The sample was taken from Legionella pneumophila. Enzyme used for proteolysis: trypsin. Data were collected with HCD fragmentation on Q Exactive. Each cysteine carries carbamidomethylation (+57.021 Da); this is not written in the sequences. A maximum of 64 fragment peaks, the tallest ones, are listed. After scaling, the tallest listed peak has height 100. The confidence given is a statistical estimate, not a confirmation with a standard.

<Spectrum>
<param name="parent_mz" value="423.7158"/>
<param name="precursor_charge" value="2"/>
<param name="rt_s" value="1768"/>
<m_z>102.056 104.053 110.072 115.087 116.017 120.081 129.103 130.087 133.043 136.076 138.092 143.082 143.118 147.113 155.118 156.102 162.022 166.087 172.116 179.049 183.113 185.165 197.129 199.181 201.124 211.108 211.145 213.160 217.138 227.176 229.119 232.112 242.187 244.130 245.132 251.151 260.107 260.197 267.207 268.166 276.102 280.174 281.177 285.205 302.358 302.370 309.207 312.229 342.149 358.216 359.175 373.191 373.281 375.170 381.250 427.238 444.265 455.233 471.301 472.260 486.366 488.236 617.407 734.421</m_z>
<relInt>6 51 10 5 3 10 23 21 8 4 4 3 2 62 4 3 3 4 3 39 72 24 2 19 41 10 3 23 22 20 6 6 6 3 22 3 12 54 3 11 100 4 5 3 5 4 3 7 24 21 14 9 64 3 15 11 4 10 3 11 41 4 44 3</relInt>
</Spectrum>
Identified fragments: y1+ at 179.049; y2+ at 276.102; y3+ at 375.170; b2+ at 213.160; b3+ at 312.229; b4+ at 472.260; a2+ at 185.165; a4+ at 444.265; C(cam) immonium at 133.043
Assignment: VLVCVPC
Confidence in the match: probable, 95%
Modified residues: only the fixed ones; Molecular formula: C36H63N9O10S2; Monoisotopic mass: 845.4139 Da; Precursor mass error: +3.7 ppm; Share of listed intensity explained: 21%; Bonds covered: 5 of 6; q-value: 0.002; Protein's organism: Legionella pneumophila; Measured neutral mass: 845.417 Da; Peptide ends: one end was not made by the enzyme